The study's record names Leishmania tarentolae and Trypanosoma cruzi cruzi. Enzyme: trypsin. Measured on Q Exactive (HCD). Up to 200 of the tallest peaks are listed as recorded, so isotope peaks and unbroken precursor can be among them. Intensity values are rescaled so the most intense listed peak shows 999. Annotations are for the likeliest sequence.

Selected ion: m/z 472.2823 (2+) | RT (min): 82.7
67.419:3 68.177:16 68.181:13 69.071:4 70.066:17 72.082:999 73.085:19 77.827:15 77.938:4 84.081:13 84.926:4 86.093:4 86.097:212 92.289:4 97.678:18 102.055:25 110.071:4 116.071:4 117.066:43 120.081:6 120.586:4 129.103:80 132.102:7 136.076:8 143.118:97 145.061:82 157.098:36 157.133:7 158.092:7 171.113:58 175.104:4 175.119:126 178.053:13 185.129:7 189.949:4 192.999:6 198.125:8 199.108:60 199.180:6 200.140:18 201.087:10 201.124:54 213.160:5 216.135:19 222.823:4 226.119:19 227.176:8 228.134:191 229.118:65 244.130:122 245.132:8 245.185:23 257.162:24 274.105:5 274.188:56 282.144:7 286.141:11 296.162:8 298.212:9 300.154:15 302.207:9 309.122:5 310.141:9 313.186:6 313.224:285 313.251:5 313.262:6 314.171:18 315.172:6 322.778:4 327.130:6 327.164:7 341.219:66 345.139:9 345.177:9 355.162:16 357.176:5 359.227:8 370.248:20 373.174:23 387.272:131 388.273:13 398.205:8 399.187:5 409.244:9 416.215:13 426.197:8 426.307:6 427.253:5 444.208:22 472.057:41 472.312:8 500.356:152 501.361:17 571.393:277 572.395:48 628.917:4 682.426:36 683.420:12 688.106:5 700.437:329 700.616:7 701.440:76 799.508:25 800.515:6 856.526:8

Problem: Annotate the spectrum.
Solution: 175.119 = y1 +R; 274.188 = y2 +V; 387.272 = y3 +L; 500.356 = y4 +I; 571.393 = y5 +A; 700.437 = y6 +E; 799.508 = y7 +V; 856.526 = y8 +G; 145.061 = b2 +SG; 244.130 = b3 +V; 373.174 = b4 +E; 444.208 = b5 +A; 158.092 = y1-NH3; 257.162 = y2-NH3; 370.248 = y3-NH3; 682.426 = y6-H2O; 226.119 = b3-H2O; 355.162 = b4-H2O; 426.197 = b5-H2O; 117.066 = a2; 216.135 = a3; 345.177 = a4; 416.215 = a5; 129.103 = int(GV-CO); 157.098 = int(GV); 157.133 = int(AI-CO); 185.129 = int(AI); 199.180 = int(IL-CO); 201.087 = int(EA); 201.124 = int(VE-CO); 213.160 = int(LV); 227.176 = int(IL); 229.118 = int(VE); 282.144 = int(VEA-H2O); 286.141 = int(GVE); 296.162 = int(EAI-H2O); 298.212 = int(AIL); 300.154 = int(VEA); 314.171 = int(EAI); 357.176 = int(GVEA); 427.253 = int(EAIL); 72.082 = immonium V; 86.097 = immonium L/I; 102.055 = immonium E; 73.085 = immonium V 13C; 245.132 = b3 13C; 315.172 = int(EAI) 13C; 388.273 = y3 13C; 501.361 = y4 13C; 572.395 = y5 13C; 701.440 = y6 13C; 800.515 = y7 13C

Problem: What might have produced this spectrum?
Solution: SGVEAILVR
Chance of being right: 0.99

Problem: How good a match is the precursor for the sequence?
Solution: A theoretical m/z of 472.2822 puts the error at +0.2 ppm.

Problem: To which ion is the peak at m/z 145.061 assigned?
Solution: m/z: 145.061 | Ion: b2 | Description: the first 2 residues (SG), charge 1+